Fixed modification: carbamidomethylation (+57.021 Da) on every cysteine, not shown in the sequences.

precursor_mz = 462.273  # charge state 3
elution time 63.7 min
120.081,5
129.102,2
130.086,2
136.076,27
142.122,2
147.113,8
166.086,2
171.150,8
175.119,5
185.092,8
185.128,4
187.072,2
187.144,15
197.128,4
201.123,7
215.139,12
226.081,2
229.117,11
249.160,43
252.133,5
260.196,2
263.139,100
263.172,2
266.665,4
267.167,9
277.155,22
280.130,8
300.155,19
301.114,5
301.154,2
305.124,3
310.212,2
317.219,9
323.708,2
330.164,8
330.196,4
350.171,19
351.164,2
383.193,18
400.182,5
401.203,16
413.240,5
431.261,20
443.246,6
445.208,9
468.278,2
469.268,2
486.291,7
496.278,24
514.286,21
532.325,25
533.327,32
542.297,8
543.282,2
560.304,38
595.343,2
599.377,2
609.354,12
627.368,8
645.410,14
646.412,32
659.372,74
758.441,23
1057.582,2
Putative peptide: LTLDALVVENGLK
Conf.: 0.99
Modified residues: none
Elemental formula: C62H109N15O20
Theoretical neutral mass: 1383.7973 Da
Share of listed intensity explained: 45%
Bond coverage: 11 of 12
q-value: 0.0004
Protein: Apolipophorin (PSYICH_LOCUS3168, A0A9P0CET2)
Location: 863-875
Taxon: Psylliodes chrysocephalus
Neutral mass: 1383.797 Da
Interpreted peaks: y(1)-H2O = 129.10 | y(1)-NH3 = 130.09 | y(1) = 147.11 | a(2) = 187.14 | b(2)-H2O = 197.13 | b(2) = 215.14 | y(2) = 260.20 | internal LDA = 300.16 | internal ENG = 301.11 | b(3)-H2O = 310.21 | y(3) = 317.22 | internal TLD = 330.16 | internal VENG = 400.18 | internal TLDA = 401.20 | internal LDAL = 413.24 | y(4) = 431.26 | b(4) = 443.25 | a(5) = 486.29 | b(5)-H2O = 496.28 | b(5) = 514.29 | y(5)-H2O = 542.30 | y(5)-NH3 = 543.28 | y(5) = 560.30 | a(6) = 599.38 | b(6)-H2O = 609.35 | b(6) = 627.37 | y(6) = 659.37 | y(7) = 758.44 | y(10) = 1057.58

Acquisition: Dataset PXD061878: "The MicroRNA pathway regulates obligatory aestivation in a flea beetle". Sample from Psylliodes chrysocephalus. Recorded for this sample: material: whole body, adult females (pool of 4). The protein sample was treated with trypsin for digestion. The peptide ions were fragmented by HCD; the mass spectrometer was Q Exactive.